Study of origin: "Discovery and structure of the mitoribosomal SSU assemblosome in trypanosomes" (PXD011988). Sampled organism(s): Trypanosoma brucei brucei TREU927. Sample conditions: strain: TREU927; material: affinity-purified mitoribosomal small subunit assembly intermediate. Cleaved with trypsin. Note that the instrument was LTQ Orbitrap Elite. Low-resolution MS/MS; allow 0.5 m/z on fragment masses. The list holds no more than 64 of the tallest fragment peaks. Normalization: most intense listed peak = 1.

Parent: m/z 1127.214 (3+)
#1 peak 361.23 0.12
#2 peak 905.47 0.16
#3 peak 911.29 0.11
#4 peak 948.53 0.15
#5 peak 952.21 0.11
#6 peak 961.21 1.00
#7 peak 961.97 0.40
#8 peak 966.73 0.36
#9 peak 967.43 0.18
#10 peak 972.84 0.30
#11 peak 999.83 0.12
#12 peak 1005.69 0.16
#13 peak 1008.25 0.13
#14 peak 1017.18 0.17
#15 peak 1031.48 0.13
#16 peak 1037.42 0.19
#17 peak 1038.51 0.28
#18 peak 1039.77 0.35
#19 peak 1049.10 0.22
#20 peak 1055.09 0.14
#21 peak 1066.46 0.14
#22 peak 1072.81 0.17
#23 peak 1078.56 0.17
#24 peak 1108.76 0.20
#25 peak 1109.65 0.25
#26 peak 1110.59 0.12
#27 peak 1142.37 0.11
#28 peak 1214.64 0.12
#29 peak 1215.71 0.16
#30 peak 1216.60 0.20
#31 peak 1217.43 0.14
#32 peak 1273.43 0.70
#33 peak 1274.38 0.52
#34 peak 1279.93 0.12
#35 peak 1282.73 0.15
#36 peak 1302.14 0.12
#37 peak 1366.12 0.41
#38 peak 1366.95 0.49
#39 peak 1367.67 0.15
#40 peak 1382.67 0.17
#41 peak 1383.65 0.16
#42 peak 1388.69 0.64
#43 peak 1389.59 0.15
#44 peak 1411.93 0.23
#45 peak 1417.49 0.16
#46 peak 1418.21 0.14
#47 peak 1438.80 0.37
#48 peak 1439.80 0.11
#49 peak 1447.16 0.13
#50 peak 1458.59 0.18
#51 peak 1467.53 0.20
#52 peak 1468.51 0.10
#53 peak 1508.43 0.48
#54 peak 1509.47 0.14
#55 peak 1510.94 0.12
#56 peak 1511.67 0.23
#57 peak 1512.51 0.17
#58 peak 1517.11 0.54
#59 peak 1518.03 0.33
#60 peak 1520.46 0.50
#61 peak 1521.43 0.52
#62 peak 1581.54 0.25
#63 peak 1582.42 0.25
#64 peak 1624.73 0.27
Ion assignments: b24^3 911.29, y9 948.53, b21^2 1216.60, b22^2 1273.43, b23^2 1302.14, b24^2 1366.12, y25^2 1438.80, b26^2 1467.53, b27^2 1517.11, y26^2 1520.46, b28^2 1581.54
Possible sequences:
  ALGVYTPDHPQVPYHPLQTWMLGETTVEAE - very likely, 90%
Modifications: none
Chemical formula: C154H227N37O47S
Backbone bonds with an ion: 9 of 29
From protein: Uncharacterized protein (Tb11.55.0016, Q386Z1)
Protein positions: 802-831
Protein's organism: Trypanosoma brucei
Precursor neutral mass: 3378.620 Da